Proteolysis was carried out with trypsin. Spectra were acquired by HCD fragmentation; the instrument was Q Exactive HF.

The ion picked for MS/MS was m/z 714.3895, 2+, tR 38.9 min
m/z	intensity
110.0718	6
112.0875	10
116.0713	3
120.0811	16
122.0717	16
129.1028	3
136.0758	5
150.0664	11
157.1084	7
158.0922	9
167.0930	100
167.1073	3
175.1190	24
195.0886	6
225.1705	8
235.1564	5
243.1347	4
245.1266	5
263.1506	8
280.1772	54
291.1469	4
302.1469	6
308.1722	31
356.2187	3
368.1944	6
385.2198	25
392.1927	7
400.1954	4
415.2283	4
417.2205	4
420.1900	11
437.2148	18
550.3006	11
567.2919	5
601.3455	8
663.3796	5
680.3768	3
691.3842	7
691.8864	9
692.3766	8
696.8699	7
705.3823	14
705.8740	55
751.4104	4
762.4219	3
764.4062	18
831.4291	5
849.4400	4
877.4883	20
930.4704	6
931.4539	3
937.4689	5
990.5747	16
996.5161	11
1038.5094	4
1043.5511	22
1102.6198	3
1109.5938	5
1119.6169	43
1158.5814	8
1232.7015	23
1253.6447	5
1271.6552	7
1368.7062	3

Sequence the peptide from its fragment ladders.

Neutral mass 1426.764 Da (precursor m/z 714.3895, 2+).

Take water plus a proton (19.018) as the start and read the y series from the C-terminus:
y1 175.1190: +156.1012 = R
y? 930.4704: +755.3514 = an unread stretch
y? 1043.5511: +113.0807 = L/I
y? 1158.5814: +115.0303 = D
y? 1271.6552: +113.0738 = L/I
From the final y ion to the full peptide (MH+): 156.12 = R

b ladder, read from the N-terminal end, beginning with a proton (1.007):
b? 385.2198: +384.2125 = an unread stretch
b? 762.4219: +377.2021 = an unread stretch
b? 849.4400: +87.0181 = S
b? 996.5161: +147.0761 = F
b? 1109.5938: +113.0777 = L/I
b? 1253.6447: +144.0509 = tentatively G + S, order unknown
Whole peptide (MH+, less water) minus the last b ion: 156.12 = R

Across the two ladders, b 762.4219 to the complement of y 930.4704: 264.11 = tentatively T + Y, order unknown

These singly charged ions give only part of the sequence: RLDL[gap 264.11]SFL[gap 144.0509]R. Each L may be isoleucine.

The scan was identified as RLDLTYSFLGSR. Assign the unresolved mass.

Gap 264.11 -> TY (264.111)
Gap 144.0509 -> GS (144.053)
The whole peptide comes to 1426.757 Da, against 1426.764 measured.

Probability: 99%
What each peak is:
175.1190: y1+
930.4704: y8+
1043.5511: y9+
1158.5814: y10+
1271.6552: y11+
385.2198: b3+
762.4219: b6+
849.4400: b7+
996.5161: b8+
1109.5938: b9+
1253.6447: b11+
157.1084: y1-H2O+
158.0922: y1-NH3+
245.1266: y2-NH3+
302.1469: y3-NH3+
415.2283: y4-NH3+
368.1944: b3-NH3+
831.4291: b7-H2O+
705.3823: prec-H2O++
705.8740: prec-NH3++
112.0875: immonium R-NH3
120.0811: immonium F
136.0758: immonium Y